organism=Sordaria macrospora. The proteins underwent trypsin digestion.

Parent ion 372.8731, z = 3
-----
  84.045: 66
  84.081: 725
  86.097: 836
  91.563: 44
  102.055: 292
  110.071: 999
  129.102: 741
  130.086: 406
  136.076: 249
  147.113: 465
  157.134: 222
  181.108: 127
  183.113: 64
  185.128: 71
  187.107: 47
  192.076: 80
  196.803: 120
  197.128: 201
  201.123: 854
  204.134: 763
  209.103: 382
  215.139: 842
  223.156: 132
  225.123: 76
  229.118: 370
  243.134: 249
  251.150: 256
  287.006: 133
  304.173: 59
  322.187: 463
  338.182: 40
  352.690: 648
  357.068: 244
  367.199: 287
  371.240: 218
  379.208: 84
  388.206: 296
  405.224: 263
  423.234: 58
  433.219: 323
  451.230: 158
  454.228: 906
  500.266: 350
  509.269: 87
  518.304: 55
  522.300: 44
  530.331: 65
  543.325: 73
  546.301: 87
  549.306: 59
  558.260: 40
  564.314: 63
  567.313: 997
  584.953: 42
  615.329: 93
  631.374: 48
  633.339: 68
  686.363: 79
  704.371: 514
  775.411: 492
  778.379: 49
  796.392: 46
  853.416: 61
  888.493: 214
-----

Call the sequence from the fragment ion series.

Converting the precursor at m/z 372.8731 (3+) to neutral mass gives 1115.597 Da.

y series, reading in from the C-terminus, initial value water plus a proton (19.018):
y1 147.113: +128.095 = K
y2 204.134: +57.021 = G
y3 367.199: +163.065 = Y
y4 454.228: +87.029 = S
y5 567.313: +113.085 = L/I
y6 704.371: +137.058 = H
y7 775.411: +71.040 = A
y8 888.493: +113.082 = L/I
The last y ion falls 228.11 short of MH+, which corresponds to a gap (could be D + L/I, or E + V, or M + P, in either order)

What the steps support is [gap 228.11]LAHLSYGK; they leave the rest open. Any L could be I.

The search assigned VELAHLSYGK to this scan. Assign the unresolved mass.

228.11 = VE (calculated 228.111)
Whole peptide: calculated 1115.598 Da, measured 1115.597.

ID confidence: almost certain
Interpreted peaks: 84.045 -> imm(E-H2O) | 84.081 -> imm(K-NH3) | 86.097 -> imm(L/I) | 102.055 -> imm(E) | 110.071 -> imm(H) | 129.102 -> y1-H2O | 130.086 -> y1-NH3 | 136.076 -> imm(Y) | 147.113 -> y1 | 157.134 -> int LA-CO | 181.108 -> int AH-CO | 185.128 -> int LA | 187.107 -> y2-NH3 | 201.123 -> a2 | 204.134 -> y2 | 209.103 -> int AH | 215.139 -> int EL-CO | 223.156 -> int HL-CO | 225.123 -> int EL-H2O | 229.118 -> b2 | 243.134 -> int EL | 251.150 -> int HL | 322.187 -> int LAH | 338.182 -> int HLS | 352.690 -> y6 2+ | 367.199 -> y3 | 379.208 -> y7-H2O 2+ | 388.206 -> y7 2+ | 451.230 -> int ELAH | 454.228 -> y4 | 500.266 -> y9-H2O 2+ | 509.269 -> y9 2+ | 549.306 -> y5-H2O | 567.313 -> y5 | 686.363 -> y6-H2O | 704.371 -> y6 | 775.411 -> y7 | 888.493 -> y8